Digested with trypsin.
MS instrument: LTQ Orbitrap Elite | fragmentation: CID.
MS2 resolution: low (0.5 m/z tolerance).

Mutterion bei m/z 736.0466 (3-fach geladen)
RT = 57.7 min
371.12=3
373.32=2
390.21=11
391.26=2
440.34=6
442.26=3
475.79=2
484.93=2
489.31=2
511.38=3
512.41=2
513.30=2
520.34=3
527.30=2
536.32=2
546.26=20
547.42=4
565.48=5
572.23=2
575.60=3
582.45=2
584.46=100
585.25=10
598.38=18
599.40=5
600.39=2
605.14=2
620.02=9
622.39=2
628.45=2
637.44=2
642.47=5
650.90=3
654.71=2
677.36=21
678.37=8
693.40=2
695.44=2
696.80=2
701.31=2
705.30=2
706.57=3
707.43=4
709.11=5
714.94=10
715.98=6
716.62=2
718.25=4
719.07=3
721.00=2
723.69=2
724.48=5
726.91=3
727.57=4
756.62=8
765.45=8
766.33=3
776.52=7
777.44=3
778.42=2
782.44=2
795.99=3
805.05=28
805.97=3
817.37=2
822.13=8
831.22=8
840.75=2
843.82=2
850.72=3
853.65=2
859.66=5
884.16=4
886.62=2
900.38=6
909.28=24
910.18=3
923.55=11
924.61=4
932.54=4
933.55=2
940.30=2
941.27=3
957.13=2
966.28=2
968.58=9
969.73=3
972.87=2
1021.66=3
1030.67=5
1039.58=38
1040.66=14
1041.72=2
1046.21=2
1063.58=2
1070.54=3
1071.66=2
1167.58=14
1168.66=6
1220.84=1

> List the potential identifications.
KVVISAPSADAPM(+15.99)FVMGVNEK (prob. 99%)

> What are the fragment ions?
390.21 y3, 391.26 y3 M+1, 440.34 b4, 489.31 y4, 520.34 b11 2+, 527.30 b5, 546.26 y5, 547.42 y5 M+1, 584.46 y10 2+, 598.38 b6, 599.40 b6 M+1, 620.02 y11 2+, 642.47 b13 2+, 677.36 y6, 678.37 y6 M+1, 756.62 y14 2+ or b15-H2O 2+, 776.52 y7, 777.44 y7 M+1, 805.05 y15 2+, 831.22 b16 2+, 853.65 b9, 909.28 b18 2+, 923.55 y8, 924.61 y8 M+1, 968.58 b10, 969.73 b10 M+1, 1039.58 b11 or y20 2+, 1070.54 y9, 1071.66 y9 M+1, 1167.58 y10, 1168.66 y10 M+1